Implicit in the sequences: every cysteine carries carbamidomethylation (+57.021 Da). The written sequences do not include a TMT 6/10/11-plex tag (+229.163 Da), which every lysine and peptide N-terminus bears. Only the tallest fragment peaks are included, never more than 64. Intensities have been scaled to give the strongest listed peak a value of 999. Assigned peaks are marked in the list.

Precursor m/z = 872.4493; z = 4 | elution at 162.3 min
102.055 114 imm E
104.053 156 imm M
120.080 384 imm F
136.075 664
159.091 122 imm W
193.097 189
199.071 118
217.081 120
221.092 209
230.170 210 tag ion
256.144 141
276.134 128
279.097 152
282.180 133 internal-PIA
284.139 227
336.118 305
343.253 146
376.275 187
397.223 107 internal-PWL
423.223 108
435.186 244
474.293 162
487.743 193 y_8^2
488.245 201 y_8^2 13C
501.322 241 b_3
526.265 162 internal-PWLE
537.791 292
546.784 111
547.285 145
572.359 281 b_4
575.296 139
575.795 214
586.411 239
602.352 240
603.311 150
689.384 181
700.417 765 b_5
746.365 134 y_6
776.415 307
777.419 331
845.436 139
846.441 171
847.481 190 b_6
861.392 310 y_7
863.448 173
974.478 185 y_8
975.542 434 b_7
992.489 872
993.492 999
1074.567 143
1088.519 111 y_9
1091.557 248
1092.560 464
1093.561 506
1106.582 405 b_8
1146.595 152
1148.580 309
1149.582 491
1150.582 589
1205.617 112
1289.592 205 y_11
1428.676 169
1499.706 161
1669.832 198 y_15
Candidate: TVAAQFQMPWLESVPIAVSNNIDEEELAR - fairly confident, 90%
Modified residues: only the fixed ones
Elemental formula: C152[13C]4H245N38[15N]O49S
Theoretical neutral mass: 3485.7704 Da
Precursor mass error: -0.6 ppm
Intensity explained: 32%
Bonds covered: 12 of 28
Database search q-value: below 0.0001
Source protein: Nicotinate phosphoribosyltransferase (NAPRT, A0ABI7VUL0)
Location: 337-365
Organism: Felis catus
Observed mass: 3485.768 Da
Order taken from the database: T1-A3, P9-V14, P15-V18, S19-N20, E24-R29

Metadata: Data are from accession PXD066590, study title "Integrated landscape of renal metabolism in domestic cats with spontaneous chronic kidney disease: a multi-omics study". Sample: Felis catus. Sample conditions: material: kidney cortex. Proteolysis was carried out with trypsin. Recorded on Orbitrap Fusion Lumos.